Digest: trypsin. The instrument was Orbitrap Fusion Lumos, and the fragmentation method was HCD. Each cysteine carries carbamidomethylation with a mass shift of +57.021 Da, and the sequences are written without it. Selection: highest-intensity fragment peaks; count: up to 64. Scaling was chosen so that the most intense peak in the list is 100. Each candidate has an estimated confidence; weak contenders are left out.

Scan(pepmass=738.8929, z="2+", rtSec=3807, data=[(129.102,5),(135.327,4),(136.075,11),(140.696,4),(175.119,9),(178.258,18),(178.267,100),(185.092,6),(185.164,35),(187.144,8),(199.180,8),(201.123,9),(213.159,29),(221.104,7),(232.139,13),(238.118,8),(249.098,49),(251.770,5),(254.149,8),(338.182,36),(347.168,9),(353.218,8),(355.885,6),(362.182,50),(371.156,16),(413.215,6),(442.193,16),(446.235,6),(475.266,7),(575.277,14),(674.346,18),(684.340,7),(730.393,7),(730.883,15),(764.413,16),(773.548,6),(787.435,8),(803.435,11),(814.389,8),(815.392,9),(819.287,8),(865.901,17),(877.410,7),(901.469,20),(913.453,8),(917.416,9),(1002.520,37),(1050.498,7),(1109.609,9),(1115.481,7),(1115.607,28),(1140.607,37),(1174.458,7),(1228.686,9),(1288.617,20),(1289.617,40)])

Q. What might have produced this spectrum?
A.
- [Gln->pyro-Glu]-QHLLTNLVEVDGR (prob. 0.99)

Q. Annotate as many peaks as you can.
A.
b3	362.182
b2	249.098
y9	1002.520
y10	1115.607
y8	901.469
y6	674.346
y5	575.277
y2	232.139
b7	803.435
y1	175.119
y11	1228.686
y3	347.168
y7	787.435
b4	475.266
a2	221.104
y4	446.235

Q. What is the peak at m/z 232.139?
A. The m/z 232.139 peak is y2, meaning the last 2 residues (GR), charge 1+.